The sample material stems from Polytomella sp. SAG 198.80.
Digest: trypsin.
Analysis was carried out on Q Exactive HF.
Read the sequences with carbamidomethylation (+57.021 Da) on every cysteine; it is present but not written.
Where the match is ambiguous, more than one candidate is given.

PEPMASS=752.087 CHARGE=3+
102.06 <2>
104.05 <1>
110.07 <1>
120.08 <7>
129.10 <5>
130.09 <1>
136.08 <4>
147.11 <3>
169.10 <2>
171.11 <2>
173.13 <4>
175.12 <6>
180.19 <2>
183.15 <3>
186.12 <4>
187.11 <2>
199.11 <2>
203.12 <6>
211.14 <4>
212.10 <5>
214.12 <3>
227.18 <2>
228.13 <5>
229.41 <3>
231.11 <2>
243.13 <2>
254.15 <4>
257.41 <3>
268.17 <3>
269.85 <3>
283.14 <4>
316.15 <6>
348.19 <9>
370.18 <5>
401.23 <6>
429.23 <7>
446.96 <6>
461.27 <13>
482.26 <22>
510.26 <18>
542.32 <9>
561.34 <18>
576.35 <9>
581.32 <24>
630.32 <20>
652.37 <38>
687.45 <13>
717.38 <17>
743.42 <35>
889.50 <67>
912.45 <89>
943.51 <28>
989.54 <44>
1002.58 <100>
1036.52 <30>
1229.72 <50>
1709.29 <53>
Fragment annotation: 1002.58 y9 | 912.45 b9 | 889.50 y8 | 1229.72 y11 | 630.32 b6 | 510.26 internal-PNAIN | 461.27 y4 | 687.45 y6 | 348.19 y3 | 429.23 internal-ILSD | 316.15 internal-LSD | 203.12 a2 | 129.10 y1-H2O | 212.10 internal-PN | 228.13 internal-IN | 283.14 internal-PNA | 186.12 internal-GK | 147.11 y1 | 231.11 b2 | 227.18 internal-IL | 130.09 y1-NH3 | 104.05 imm M
Call: VMGKDVPNAINILSDILLNSK
Probability correct: 0.99
Other candidates: none found
Modified residues: none
Chemical formula: C99H172N26O31S
Cleavages seen: 10 of 20
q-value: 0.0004
Observed mass: 2253.239 Da